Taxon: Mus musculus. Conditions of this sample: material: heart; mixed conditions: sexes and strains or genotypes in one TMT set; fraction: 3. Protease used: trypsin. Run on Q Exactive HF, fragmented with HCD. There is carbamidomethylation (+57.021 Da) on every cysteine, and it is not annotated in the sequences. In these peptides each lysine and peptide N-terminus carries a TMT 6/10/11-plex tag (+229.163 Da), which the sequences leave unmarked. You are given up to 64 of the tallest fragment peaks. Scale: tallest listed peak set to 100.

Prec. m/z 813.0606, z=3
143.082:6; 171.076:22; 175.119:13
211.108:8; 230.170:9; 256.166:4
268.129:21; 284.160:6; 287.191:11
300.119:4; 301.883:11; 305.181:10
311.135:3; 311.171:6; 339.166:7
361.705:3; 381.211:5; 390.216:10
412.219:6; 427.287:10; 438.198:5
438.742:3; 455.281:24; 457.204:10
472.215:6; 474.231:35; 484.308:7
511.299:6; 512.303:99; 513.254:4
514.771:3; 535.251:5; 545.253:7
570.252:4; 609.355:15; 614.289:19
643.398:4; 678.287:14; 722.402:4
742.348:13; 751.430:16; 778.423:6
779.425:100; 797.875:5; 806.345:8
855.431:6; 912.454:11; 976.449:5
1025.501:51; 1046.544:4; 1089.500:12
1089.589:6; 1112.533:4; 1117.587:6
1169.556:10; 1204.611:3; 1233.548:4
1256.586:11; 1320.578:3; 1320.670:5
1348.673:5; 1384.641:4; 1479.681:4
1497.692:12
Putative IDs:
1. GPAGPP(ox)GPP(ox)GASGSP(ox)GLQGM(ox)P(ox)GER (prob. 0.75)
Explained peaks: 143.082 -> int. P(ox)G-28; 171.076 -> int. P(ox)G; 175.119 -> y1; 211.108 -> int. PP(ox); 230.170 -> intact tag; 268.129 -> int. GPP(ox); 284.160 -> int. P(ox)GL; 287.191 -> b1; 300.119 -> int. P(ox)GE; 311.135 -> y5^2+; 339.166 -> int. AGPP(ox); 412.219 -> int. P(ox)GLQ; 427.287 -> a3; 438.198 -> int. P(ox)GPP(ox)G; 455.281 -> b3; 457.204 -> y4-17; 474.231 -> y4; 484.308 -> a4; 512.303 -> b4; 513.254 -> y10-64^2+; 535.251 -> int. PP(ox)GPP(ox)G; 545.253 -> y10^2+; 609.355 -> b5; 614.289 -> y6-64; 678.287 -> y6; 722.402 -> b6; 742.348 -> y7-64; 751.430 -> a7; 779.425 -> b7; 806.345 -> y7; 855.431 -> y8-64; 912.454 -> y9-64; 976.449 -> y9; 1025.501 -> y10-64; 1046.544 -> b10; 1089.500 -> y10; 1089.589 -> a11; 1112.533 -> y11-64; 1117.587 -> b11; 1169.556 -> y12-64; 1204.611 -> b12; 1233.548 -> y12; 1256.586 -> y13-64; 1320.578 -> y13; 1320.670 -> a14; 1348.673 -> b14; 1384.641 -> y15-64; 1497.692 -> y16-64